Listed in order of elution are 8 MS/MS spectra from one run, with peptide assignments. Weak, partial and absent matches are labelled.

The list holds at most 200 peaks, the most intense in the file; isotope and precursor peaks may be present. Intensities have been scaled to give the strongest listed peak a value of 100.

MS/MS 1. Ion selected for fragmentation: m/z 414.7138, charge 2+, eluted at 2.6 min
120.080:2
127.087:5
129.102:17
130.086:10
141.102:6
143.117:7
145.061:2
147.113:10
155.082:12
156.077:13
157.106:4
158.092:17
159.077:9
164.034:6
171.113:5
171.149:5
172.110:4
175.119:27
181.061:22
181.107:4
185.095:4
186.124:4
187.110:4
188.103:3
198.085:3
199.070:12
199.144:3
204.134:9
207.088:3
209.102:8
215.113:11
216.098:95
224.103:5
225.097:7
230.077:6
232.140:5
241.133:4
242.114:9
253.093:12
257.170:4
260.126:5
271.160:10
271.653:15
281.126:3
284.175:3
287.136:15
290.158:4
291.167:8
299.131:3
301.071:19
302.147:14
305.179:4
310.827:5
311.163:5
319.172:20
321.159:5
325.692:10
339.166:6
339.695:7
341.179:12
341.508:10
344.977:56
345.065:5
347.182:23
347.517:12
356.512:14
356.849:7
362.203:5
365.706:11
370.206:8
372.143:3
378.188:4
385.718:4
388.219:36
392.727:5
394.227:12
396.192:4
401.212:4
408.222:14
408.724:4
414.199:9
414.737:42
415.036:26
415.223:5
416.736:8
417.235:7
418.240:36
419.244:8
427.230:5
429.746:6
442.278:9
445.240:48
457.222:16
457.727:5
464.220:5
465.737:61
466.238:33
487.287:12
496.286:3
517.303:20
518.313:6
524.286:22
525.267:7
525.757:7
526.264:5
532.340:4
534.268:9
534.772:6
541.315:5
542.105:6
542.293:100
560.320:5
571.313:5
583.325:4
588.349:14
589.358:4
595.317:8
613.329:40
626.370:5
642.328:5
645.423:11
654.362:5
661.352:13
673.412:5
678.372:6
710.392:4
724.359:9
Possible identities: {"SQAPGPSGK": "99%"}
Error: -0.8 ppm | Explained intensity: 34% | Observed mass: 827.413 Da
Fragment annotation: 129.102: y1-H2O; 130.086: y1-NH3; 147.113: y1; 186.124: y2-H2O; 187.110: y2-NH3; 188.103: a2; 198.085: b2-H2O; 199.070: b2-NH3; 204.134: y2; 216.098: b2; 224.103: int. GPS-H2O; 242.114: int. GPS; 271.653: y6 2+; 287.136: b3; 291.167: y3; 339.166: int. PGPS; 370.206: y4-H2O; 388.219: y4; 427.230: y5-H2O; 445.240: y5; 524.286: y6-H2O; 525.267: y6-NH3; 542.293: y6; 595.317: y7-H2O; 613.329: y7; 724.359: y8-NH3

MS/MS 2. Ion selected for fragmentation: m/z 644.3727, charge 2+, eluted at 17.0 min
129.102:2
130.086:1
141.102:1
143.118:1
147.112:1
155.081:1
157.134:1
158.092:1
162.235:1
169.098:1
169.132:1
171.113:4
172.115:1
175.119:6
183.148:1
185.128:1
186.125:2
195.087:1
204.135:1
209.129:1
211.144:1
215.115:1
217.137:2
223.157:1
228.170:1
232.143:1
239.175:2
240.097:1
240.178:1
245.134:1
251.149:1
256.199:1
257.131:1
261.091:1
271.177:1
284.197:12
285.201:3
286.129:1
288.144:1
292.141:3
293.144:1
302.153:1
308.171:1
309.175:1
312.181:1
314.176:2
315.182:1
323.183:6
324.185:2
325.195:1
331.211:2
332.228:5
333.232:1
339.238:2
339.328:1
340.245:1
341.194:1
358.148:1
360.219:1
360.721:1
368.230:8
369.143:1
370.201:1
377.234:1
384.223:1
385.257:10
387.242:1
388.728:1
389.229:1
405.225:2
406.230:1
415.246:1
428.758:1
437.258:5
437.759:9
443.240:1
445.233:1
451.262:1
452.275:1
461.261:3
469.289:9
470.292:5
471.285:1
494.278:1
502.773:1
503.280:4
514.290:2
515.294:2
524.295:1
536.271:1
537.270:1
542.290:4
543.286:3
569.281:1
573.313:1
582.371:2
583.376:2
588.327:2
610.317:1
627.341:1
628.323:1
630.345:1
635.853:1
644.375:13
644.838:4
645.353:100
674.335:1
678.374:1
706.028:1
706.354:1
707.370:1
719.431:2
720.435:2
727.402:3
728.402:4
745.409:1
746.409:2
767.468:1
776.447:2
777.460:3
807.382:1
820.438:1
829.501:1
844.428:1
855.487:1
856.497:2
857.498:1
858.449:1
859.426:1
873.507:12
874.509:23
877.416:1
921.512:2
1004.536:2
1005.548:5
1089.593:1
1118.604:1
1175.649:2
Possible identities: {"IGIMPGHIHK[Carbamidomethyl]K": "75%"}
Observed mass: 1286.731 Da
Fragment annotation: 129.102: y1-H2O; 130.086: y1-NH3; 143.118: a2; 147.112: y1; 171.113: b2; 172.115: b2 iso1; 256.199: a3; 284.197: b3; 285.201: b3 iso1; 292.141: int. PGH; 302.153: int. GIM; 308.171: int. GHI; 332.228: y2; 333.232: y2 iso1; 360.219: y5 2+; 388.728: y6 2+; 405.225: int. PGHI; 406.230: int. PGHI iso1; 437.258: y7 2+; 445.233: int. GHIH; 469.289: y3; 470.292: y3 iso1; 494.278: b5-H2O; 502.773: y8 2+; 582.371: y4; 635.853: p-NH3 2+; 644.375: p 2+; 719.431: y5; 727.402: int. PGHIHK[Carbamidomethyl]; 776.447: y6; 873.507: y7; 1004.536: y8

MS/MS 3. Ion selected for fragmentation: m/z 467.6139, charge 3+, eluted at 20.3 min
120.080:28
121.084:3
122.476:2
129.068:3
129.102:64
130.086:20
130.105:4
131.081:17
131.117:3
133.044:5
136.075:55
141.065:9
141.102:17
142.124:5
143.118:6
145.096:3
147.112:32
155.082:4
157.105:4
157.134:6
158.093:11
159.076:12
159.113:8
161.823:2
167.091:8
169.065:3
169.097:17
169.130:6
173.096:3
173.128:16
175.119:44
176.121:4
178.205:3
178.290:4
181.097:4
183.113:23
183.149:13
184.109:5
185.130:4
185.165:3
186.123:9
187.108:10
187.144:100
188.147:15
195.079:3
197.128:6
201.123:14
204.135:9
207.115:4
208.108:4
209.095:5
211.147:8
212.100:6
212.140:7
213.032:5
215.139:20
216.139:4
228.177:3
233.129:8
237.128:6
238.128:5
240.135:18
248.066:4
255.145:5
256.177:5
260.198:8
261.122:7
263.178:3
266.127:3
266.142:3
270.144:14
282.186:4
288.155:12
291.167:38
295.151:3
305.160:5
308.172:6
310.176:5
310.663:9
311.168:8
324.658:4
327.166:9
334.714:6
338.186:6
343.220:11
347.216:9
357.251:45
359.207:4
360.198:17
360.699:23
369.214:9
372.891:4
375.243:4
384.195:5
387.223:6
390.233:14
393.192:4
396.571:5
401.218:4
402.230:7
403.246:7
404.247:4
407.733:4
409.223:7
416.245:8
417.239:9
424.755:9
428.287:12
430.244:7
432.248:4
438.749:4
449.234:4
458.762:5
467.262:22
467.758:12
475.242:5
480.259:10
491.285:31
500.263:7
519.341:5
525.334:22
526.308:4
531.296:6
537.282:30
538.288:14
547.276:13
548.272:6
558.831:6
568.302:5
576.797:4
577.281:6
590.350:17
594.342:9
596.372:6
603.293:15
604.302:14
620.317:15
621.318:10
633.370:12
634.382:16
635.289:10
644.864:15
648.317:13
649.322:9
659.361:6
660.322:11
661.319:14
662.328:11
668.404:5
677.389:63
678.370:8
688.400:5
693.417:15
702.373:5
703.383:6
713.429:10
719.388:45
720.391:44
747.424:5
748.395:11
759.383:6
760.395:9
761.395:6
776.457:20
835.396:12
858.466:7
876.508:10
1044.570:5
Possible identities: {"K[Carbamidomethyl]QTKGLYPAPLK": "45%", "KQTK[Carbamidomethyl]GLYPAPLK": "25%"}
Positional isomers that this scan does not fully resolve.
Observed mass: 1399.820 Da
Fragment annotation (first sequence): 129.102: y1-H2O; 130.086: y1-NH3; 130.105: y1-H2O iso1; 136.075: Imm-Y; 147.112: y1; 260.198: y2; 263.178: y5 2+; 357.251: y3; 428.287: y4; 430.244: b7-NH3 2+; 438.749: b7 2+; 525.334: y5; 526.308: b4-NH3; 688.400: y6; 713.429: b6; 858.466: b7-H2O; 876.508: b7; 1044.570: b9

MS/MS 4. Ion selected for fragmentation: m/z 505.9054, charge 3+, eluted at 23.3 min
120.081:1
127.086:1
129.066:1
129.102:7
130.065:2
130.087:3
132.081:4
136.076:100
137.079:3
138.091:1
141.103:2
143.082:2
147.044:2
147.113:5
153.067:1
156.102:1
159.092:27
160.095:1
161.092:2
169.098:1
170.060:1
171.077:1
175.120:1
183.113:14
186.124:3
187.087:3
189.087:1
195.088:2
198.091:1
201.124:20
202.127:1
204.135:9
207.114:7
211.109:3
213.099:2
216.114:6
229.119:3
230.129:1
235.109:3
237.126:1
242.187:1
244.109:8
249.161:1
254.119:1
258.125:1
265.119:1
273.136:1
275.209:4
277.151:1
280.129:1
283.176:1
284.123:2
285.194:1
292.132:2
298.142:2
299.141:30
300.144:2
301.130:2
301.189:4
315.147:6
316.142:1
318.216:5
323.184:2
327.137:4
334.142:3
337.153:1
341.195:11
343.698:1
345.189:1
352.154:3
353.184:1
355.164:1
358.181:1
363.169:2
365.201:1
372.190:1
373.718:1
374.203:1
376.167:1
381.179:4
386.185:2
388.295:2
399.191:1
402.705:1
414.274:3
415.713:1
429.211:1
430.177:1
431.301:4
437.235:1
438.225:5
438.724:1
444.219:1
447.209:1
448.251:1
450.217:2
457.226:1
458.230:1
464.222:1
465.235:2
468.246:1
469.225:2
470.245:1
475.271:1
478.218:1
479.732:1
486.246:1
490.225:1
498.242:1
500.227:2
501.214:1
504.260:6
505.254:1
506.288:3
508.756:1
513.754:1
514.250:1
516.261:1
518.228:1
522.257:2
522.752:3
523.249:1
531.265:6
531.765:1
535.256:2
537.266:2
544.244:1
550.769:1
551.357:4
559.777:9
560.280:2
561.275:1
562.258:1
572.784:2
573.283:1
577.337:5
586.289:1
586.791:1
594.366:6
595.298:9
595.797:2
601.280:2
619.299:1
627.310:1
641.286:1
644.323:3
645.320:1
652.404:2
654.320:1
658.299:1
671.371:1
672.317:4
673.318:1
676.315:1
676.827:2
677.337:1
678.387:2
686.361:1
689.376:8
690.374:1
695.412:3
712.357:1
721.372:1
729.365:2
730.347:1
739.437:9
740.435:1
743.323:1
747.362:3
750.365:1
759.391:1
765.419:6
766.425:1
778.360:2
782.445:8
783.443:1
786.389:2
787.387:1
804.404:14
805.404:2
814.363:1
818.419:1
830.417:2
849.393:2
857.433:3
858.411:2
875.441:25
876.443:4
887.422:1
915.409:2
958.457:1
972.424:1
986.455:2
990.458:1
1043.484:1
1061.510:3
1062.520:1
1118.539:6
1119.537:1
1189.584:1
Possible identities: {"YYAGWADK[Carbamidomethyl]YHGK": "75%"}
Observed mass: 1514.694 Da
Fragment annotation: 129.066: int. AG; 129.102: y1-H2O; 130.087: y1-NH3; 136.076: Imm-Y; 137.079: Imm-Y iso1; 147.113: y1; 159.092: Imm-W; 160.095: Imm-W iso1; 186.124: y2-H2O; 195.088: int. HG; 204.135: y2; 207.114: int. YA-CO; 216.114: int. GW-CO; 230.129: int. WA-CO; 235.109: int. YA; 244.109: int. GW; 258.125: int. WA; 273.136: int. YH-CO; 292.132: int. YAG; 299.141: a2; 300.144: a2 iso1; 301.130: int. YH; 315.147: int. AGW; 323.184: y3-H2O; 327.137: b2; 341.195: y3; 345.189: y5 2+; 372.190: int. ADK[Carbamidomethyl]; 386.185: int. AGWA; 402.705: y6 2+; 430.177: int. GWAD; 438.225: y7 2+; 438.724: y7 2+ iso1; 486.246: y4-H2O; 500.227: p-NH3 3+; 504.260: y4; 522.257: y8-H2O 2+; 522.752: y8-NH3 2+; 523.249: y8-NH3 2+ iso1; 531.265: y8 2+; 531.765: y8 2+ iso1; 535.256: int. ADK[Carbamidomethyl]Y; 550.769: y9-H2O 2+; 559.777: y9 2+; 560.280: y9 2+ iso1; 586.289: y10-H2O 2+; 586.791: y10-H2O 2+ iso1; 595.298: y10 2+; 595.797: y10 2+ iso1; 601.280: int. DK[Carbamidomethyl]YH; 676.827: y11 2+; 689.376: y5; 690.374: y5 iso1; 786.389: y6-H2O; 787.387: y6-H2O iso1; 804.404: y6; 805.404: y6 iso1; 857.433: y7-H2O; 858.411: y7-NH3; 875.441: y7; 876.443: y7 iso1; 1061.510: y8; 1062.520: y8 iso1; 1118.539: y9; 1119.537: y9 iso1; 1189.584: y10

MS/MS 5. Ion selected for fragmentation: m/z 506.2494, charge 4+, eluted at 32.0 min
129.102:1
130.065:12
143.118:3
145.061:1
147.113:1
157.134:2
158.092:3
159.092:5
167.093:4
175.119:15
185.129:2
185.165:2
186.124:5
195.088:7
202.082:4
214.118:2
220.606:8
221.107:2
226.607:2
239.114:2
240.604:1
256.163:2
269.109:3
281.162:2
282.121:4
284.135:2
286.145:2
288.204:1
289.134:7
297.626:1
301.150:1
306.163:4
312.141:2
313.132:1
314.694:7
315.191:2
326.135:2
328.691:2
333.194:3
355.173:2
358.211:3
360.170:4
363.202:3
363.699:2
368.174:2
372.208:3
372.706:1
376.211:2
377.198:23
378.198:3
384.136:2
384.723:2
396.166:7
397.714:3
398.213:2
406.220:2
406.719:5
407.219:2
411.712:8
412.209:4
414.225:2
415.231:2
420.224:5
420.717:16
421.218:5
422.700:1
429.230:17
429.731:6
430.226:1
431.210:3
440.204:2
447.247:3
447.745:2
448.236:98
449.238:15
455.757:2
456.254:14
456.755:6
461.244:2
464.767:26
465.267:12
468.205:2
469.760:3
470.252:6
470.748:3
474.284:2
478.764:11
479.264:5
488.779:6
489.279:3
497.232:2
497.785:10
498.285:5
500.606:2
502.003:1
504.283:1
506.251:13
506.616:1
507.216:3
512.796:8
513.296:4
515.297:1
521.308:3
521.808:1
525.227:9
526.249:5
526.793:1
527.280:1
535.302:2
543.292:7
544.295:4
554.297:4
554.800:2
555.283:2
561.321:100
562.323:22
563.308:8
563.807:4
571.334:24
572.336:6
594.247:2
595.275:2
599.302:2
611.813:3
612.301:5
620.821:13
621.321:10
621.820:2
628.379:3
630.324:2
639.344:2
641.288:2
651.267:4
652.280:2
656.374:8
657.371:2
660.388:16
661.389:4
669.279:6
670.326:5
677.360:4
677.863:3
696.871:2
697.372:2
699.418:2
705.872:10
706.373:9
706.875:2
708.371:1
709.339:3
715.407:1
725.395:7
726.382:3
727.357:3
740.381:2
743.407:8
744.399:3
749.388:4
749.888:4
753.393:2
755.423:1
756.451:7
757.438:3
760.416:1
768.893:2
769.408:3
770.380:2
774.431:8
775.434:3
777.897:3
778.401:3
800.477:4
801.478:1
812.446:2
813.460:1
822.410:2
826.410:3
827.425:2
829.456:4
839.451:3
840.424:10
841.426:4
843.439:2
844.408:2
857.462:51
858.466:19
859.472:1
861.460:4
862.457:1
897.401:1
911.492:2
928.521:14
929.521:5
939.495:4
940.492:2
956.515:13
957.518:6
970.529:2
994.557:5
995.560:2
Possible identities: {"HGSWGSGLDMHTK[Carbamidomethyl]PWIR": "60%", "HGSWGSGLDMH[Carbamidomethyl]TKPWIR": "15%"}
Positional isomers that this scan does not fully resolve.
Observed mass: 2020.968 Da
Fragment annotation (first sequence): 158.092: y1-NH3; 159.092: Imm-W; 167.093: a2; 175.119: y1; 195.088: b2; 202.082: int. GSG; 282.121: b3; 288.204: y2; 297.626: b6-H2O 2+; 326.135: b7-H2O 2+; 384.136: int. DMH; 440.204: a4; 468.205: b4; 474.284: y3; 488.779: y7-H2O 2+; 489.279: y7-H2O 2+ iso1; 497.785: y7 2+; 498.285: y7 2+ iso1; 502.003: p-NH3 4+; 506.251: p 4+; 525.227: b5; 554.297: y8-H2O 2+; 554.800: y8-H2O 2+ iso1; 563.308: y8 2+; 563.807: y8 2+ iso1; 571.334: y4; 572.336: y4 iso1; 594.247: b6-H2O; 611.813: y9-H2O 2+; 612.301: y9-NH3 2+; 620.821: y9 2+; 621.321: y9 2+ iso1; 621.820: y9 2+ iso2; 651.267: b7-H2O; 669.279: b7; 677.360: y10 2+; 677.863: y10 2+ iso1; 696.871: y11-H2O 2+; 697.372: y11-NH3 2+; 705.872: y11 2+; 706.373: y11 2+ iso1; 706.875: y11 2+ iso2; 740.381: y12-H2O 2+; 749.388: y12 2+; 749.888: y12 2+ iso1; 756.451: y5; 768.893: y13-H2O 2+; 777.897: y13 2+; 778.401: y13 2+ iso1; 897.401: b9; 994.557: y7; 995.560: y7 iso1

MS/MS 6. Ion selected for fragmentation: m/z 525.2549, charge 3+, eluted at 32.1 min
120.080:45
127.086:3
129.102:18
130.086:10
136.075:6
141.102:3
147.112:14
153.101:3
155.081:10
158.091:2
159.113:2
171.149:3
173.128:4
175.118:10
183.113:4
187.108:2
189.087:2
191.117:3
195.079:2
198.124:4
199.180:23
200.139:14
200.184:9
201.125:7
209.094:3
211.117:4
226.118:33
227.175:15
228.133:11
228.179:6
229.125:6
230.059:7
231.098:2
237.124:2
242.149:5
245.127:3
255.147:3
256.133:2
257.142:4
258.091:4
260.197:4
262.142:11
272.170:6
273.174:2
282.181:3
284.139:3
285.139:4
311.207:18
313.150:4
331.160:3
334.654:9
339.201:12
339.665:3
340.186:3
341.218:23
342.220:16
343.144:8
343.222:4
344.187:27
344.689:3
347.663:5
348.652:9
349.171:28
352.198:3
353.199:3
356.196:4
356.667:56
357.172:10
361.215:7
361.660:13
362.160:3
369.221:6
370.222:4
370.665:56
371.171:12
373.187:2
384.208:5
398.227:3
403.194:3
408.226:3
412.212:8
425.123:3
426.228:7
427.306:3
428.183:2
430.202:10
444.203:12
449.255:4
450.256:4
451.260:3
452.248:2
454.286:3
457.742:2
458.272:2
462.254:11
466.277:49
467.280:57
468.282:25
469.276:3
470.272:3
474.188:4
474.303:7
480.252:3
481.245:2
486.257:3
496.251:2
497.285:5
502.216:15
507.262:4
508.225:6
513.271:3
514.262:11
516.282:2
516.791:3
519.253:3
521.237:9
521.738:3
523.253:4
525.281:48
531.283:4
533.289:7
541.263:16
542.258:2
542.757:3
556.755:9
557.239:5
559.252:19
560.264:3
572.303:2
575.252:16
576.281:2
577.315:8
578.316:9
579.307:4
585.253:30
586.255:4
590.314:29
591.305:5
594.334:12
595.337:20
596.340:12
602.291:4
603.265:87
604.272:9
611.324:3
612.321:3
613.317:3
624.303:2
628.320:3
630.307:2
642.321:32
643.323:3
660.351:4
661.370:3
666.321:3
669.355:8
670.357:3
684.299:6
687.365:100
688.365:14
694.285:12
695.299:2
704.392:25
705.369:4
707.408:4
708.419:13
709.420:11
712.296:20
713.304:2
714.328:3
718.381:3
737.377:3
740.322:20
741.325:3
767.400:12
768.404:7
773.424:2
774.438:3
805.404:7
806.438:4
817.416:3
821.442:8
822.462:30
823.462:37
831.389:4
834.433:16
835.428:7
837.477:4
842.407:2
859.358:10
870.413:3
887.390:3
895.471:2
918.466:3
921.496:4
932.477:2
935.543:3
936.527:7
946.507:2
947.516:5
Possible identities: {"M[Oxidation]QIMT[Dehydrated]HFPGAISDK": "45%", "MQIM[Oxidation]T[Dehydrated]HFPGAISDK": "35%"}
Positional isomers that this scan does not fully resolve.
Observed mass: 1572.743 Da
Fragment annotation (first sequence): 120.080: Imm-F; 129.102: y1-H2O; 130.086: y1-NH3; 147.112: y1; 226.118: int. PGA; 242.149: int. GAI; 258.091: b2-H2O; 262.142: y2; 331.160: y3-H2O; 339.201: int. PGAI; 344.187: y7 2+; 344.689: y7 2+ iso1; 349.171: y3; 361.660: b6-H2O 2+; 362.160: b6-H2O 2+ iso1; 370.665: b6 2+; 373.187: int. FPGA; 444.203: b7 2+; 462.254: y4; 486.257: y9 2+; 502.216: b4-H2O; 519.253: p-H2O 3+; 521.237: b9 2+; 521.738: b9 2+ iso1; 533.289: y5; 541.263: int. PGAISD; 556.755: b10 2+; 572.303: y6-H2O; 585.253: b5-H2O; 586.255: b5-H2O iso1; 590.314: y6; 603.265: b5; 604.272: b5 iso1; 669.355: y7-H2O; 670.357: y7-H2O iso1; 687.365: y7; 688.365: y7 iso1; 714.328: b13 2+; 740.322: b6; 741.325: b6 iso1; 817.416: y8-NH3; 834.433: y8; 887.390: b7

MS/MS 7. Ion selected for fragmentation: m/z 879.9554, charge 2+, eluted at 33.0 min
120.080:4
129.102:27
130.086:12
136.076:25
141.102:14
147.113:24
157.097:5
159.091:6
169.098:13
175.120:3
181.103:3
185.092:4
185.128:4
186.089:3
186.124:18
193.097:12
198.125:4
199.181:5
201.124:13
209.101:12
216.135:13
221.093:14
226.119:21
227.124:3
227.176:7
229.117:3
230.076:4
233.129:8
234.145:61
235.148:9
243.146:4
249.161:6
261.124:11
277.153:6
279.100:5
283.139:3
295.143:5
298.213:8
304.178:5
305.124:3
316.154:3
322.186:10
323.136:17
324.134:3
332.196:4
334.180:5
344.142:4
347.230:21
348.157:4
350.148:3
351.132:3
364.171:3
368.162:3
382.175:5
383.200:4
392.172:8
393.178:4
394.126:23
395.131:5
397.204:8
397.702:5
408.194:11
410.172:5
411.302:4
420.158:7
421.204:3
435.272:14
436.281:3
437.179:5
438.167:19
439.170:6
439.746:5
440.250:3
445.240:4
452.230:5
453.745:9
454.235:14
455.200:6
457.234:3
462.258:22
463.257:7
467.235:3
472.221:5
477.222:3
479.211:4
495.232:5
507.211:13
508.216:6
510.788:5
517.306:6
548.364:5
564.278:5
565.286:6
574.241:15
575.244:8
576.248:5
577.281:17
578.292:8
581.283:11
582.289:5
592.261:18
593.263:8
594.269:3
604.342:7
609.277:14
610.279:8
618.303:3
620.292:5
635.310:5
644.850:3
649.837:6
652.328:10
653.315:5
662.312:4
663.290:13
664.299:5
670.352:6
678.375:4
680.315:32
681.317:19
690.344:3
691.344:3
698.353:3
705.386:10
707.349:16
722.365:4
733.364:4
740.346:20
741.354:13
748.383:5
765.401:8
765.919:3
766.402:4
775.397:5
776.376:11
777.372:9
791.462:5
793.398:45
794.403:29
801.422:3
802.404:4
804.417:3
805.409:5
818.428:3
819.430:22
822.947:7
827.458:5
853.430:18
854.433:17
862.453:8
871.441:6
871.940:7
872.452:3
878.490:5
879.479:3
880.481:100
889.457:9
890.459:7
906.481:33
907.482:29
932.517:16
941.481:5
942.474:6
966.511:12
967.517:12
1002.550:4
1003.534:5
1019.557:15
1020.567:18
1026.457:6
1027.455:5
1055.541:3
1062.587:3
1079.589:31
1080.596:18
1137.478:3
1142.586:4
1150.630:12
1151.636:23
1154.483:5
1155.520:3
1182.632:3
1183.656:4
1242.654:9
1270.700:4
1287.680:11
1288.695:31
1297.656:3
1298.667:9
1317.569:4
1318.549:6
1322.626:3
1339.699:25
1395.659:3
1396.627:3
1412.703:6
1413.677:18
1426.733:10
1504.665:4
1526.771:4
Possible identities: {"DNGK[Carbamidomethyl]HALIIYDDLSK": "65%", "[Carbamidomethyl]-DNGKHALIIYDDLSK": "5%"}
Positional isomers that this scan does not fully resolve.
Observed mass: 1757.896 Da
Fragment annotation (first sequence): 129.102: y1-H2O; 130.086: y1-NH3; 136.076: Imm-Y; 147.113: y1; 216.135: y2-H2O; 230.076: b2; 234.145: y2; 235.148: y2 iso1; 298.213: int. ALI; 322.186: int. HAL; 347.230: y3; 394.126: int. YDD; 395.131: int. YDD iso1; 397.204: b7 2+; 397.702: b7 2+ iso1; 435.272: int. HALI; 453.745: b8 2+; 462.258: y4; 463.257: y4 iso1; 472.221: b4; 507.211: int. IYDD; 508.216: int. IYDD iso1; 577.281: y5; 581.283: a5; 582.289: a5 iso1; 609.277: b5; 610.279: b5 iso1; 662.312: b6-H2O; 663.290: b6-NH3; 664.299: b6-NH3 iso1; 680.315: b6; 681.317: b6 iso1; 740.346: y6; 741.354: y6 iso1; 765.401: a7; 766.402: a7 iso1; 775.397: b7-H2O; 776.376: b7-NH3; 793.398: b7; 794.403: b7 iso1; 853.430: y7; 854.433: y7 iso1; 871.441: p-NH3 2+; 871.940: p-NH3 2+ iso1; 878.490: a8; 889.457: b8-NH3; 890.459: b8-NH3 iso1; 906.481: b8; 907.482: b8 iso1; 966.511: y8; 967.517: y8 iso1; 1002.550: b9-NH3; 1019.557: b9; 1020.567: b9 iso1; 1062.587: y9-NH3; 1079.589: y9; 1080.596: y9 iso1; 1150.630: y10; 1182.632: b10; 1287.680: y11; 1297.656: b11; 1395.659: b12-NH3; 1412.703: b12

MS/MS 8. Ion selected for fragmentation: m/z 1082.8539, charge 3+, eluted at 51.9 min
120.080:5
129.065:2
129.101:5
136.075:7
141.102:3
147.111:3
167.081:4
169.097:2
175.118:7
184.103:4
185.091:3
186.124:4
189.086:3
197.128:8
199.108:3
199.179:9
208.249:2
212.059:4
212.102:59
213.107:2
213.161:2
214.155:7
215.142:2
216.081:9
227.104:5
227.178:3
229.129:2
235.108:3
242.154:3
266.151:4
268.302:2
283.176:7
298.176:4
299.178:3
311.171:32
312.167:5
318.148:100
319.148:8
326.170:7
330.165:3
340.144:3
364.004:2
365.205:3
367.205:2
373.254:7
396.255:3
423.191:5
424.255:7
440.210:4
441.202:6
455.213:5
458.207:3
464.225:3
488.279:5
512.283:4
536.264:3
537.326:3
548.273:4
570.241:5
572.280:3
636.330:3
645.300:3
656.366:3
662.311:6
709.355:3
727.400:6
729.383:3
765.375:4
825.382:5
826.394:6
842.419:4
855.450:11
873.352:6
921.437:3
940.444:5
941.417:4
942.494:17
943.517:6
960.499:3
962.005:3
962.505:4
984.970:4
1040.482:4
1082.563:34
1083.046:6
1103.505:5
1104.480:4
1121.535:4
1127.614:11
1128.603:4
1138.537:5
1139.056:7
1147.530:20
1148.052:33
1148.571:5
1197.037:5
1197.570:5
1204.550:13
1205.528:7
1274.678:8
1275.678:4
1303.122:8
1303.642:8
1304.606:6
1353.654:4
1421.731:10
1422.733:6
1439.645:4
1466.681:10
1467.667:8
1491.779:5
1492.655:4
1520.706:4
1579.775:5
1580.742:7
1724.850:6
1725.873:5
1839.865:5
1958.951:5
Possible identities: {"QIDTLAAEYPSVTN[Deamidated]YLYVTYNGQEHDIK": "85%"}
Error: -0.2 ppm | Explained intensity: 17% | Observed mass: 3245.540 Da
Fragment annotation: 129.101: y1-H2O; 136.075: Imm-Y; 147.111: y1; 214.155: a2; 242.154: b2; 312.167: y5-H2O 2+; 340.144: b3-NH3; 440.210: b4-H2O; 441.202: b4-NH3; 512.283: y4; 825.382: b8-NH3; 826.394: y7; 842.419: b8; 940.444: y8; 1103.505: y9; 1121.535: y19 2+; 1204.550: y10; 1303.122: y22 2+; 1303.642: y11; 1466.681: y12; 1579.775: y13; 1724.850: y14-H2O; 1839.865: y15-H2O; 1958.951: y16

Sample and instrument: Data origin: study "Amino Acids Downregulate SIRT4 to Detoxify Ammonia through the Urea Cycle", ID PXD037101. The sample under study is from Mus musculus. FASP digestion with trypsin, immunoaffinity enrichment of carbamyl-lysine peptides with a pan-anti-carbamyl lysine antibody, desalting; nanoLC C18 reversed-phase on an Orbitrap Fusion Lumos, data-dependent acquisition with HCD fragmentation. Conditions of this sample: material: liver; extract: carbamyl-lysine peptide immunoenrichment. The digesting enzyme was trypsin. The instrument was Orbitrap Fusion Lumos, and the fragmentation method was HCD.